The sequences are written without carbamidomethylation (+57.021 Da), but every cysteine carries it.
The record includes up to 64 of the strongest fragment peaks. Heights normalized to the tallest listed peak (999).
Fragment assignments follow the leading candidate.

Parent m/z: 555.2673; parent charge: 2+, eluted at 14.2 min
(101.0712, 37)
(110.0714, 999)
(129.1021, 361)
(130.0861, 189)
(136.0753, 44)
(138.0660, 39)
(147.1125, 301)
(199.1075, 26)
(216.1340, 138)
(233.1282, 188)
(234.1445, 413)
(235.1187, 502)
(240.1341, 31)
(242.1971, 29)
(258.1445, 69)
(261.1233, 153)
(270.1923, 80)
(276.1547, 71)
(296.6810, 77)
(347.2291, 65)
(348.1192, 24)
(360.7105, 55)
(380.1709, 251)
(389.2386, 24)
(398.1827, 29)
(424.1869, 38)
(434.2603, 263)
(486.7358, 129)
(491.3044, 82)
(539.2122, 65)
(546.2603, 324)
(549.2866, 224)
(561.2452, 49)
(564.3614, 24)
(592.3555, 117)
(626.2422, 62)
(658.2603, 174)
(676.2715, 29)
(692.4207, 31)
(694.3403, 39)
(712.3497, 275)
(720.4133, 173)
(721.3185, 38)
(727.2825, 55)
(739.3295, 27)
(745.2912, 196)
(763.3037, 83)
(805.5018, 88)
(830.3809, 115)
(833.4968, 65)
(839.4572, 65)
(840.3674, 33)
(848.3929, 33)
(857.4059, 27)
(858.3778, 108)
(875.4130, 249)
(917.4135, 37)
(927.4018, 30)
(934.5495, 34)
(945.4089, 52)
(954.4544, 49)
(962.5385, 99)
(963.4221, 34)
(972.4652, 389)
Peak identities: y1 147.1125 | y2 234.1445 | y3 347.2291 | y4 434.2603 | y5 549.2866 | y6 712.3497 | y7 875.4130 | y8 972.4652 | y8²⁺ 486.7358 | b2 235.1187 | b3 398.1827 | b4 561.2452 | b5 676.2715 | b6 763.3037 | b8 963.4221 | y1-H2O 129.1021 | y1-NH3 130.0861 | y2-H2O 216.1340 | y6-H2O 694.3403 | y7-H2O 857.4059 | y8-H2O 954.4544 | b3-H2O 380.1709 | b5-H2O 658.2603 | b6-H2O 745.2912 | b7-H2O 858.3778 | b8-H2O 945.4089 | parent-H2O²⁺ 546.2603 | PY-CO internal 233.1282 | PY internal 261.1233 | PYY internal 424.1869 | PYYN[+0.9840] internal 539.2122 | PYYN[+0.9840]S internal 626.2422 | PYYN[+0.9840]SI internal 739.3295 | Imm-H 110.0714 | Imm-Y 136.0753
Likeliest peptide: HPYYN[+0.9840]SISK
How sure: very high
Error: +1.0 ppm
Source protein: Phosphoglycerate mutase 2 (PGAM2, P15259)
Measured neutral mass: 1108.520 Da

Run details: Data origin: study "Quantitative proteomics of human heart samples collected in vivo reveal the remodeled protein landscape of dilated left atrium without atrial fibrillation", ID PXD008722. Derived from Homo sapiens. Sample details: material: right atrium biopsy; clinical group: mitral valve regurgitation; fraction: 9. The digestion used trypsin. Note that the data were acquired on Q Exactive with HCD fragmentation.